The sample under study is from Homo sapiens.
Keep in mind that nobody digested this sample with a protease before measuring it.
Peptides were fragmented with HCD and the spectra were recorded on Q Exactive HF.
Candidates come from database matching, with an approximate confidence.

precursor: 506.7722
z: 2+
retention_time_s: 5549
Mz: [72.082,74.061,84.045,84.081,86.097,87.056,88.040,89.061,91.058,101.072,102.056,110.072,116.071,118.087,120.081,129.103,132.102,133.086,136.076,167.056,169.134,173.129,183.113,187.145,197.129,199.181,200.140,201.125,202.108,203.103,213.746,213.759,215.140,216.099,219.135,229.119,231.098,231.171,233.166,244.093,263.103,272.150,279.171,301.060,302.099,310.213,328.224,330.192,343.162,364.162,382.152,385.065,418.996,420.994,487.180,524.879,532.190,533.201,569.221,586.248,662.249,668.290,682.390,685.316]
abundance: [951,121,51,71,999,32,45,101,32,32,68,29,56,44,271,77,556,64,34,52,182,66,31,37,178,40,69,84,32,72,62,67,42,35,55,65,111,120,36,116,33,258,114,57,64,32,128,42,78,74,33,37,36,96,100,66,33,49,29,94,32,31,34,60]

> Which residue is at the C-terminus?
Leucine or isoleucine, i.e. L/I.

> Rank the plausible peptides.
NENEVVPVL (prob. 99%)

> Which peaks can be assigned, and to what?
86.097: imm L/I | 72.082: imm V | 132.102: y1 | 169.134: int(VP-CO) | 197.129: int(VP) | 328.224: y3 | 231.171: y2 | 244.093: b2 | 487.180: b4 | 586.248: b5 | 201.125: int(EV-CO) | 343.162: int(NEV) | 102.056: imm E | 229.119: int(EV) | 685.316: b6 | 84.045: imm E-H2O | 216.099: a2 | 87.056: a1 | 310.213: y3-H2O | 668.290: b6-NH3 | 569.221: b5-NH3

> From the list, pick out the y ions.
y1, y2 and y3.